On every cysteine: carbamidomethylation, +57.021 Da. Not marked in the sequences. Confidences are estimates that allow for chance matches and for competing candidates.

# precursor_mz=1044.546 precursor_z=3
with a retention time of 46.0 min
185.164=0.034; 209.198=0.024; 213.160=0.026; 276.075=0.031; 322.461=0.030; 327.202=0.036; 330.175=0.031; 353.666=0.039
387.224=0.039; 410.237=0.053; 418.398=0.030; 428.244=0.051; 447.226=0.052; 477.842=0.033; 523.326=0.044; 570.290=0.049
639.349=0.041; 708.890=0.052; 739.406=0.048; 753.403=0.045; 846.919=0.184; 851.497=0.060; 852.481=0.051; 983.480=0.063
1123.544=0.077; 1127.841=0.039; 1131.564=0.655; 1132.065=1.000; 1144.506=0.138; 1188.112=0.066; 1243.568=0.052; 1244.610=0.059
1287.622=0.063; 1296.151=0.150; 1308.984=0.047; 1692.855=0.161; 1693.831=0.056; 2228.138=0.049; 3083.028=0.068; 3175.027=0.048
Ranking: {"LVNTLNTIPSLGQSPGPVVVSNNSSAHGSQR isolated at M+1": "75%", "LVNTLN[Deamidated]TIPSLGQSPGPVVVSNNSSAHGSQR": "5%", "LVNTLNTIPSLGQ[Deamidated]SPGPVVVSNNSSAHGSQR": "5%"}
From protein: Pogo transposable element with ZNF domain (POGZ, Q7Z3K3); Species: Homo sapiens; Measured neutral mass: 3130.616 Da (M+1 peak)
Fragment assignments for the leading candidate: 185.164 a2, 213.160 b2, 327.202 b3, 410.237 b4-H2O, 428.244 b4, 447.226 y4, 523.326 b5-H2O, 570.290 int. PSLGQS, 739.406 b7-NH3, 846.919 y17²⁺, 851.497 b8-H2O, 852.481 b8-NH3, 1131.564 y23²⁺, 1132.065 y23²⁺ 13C, 1144.506 y11, 1188.112 y24²⁺, 1243.568 y12, 1692.855 y17

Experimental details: organism=Homo sapiens. Digestion: trypsin. The fragments were produced by HCD.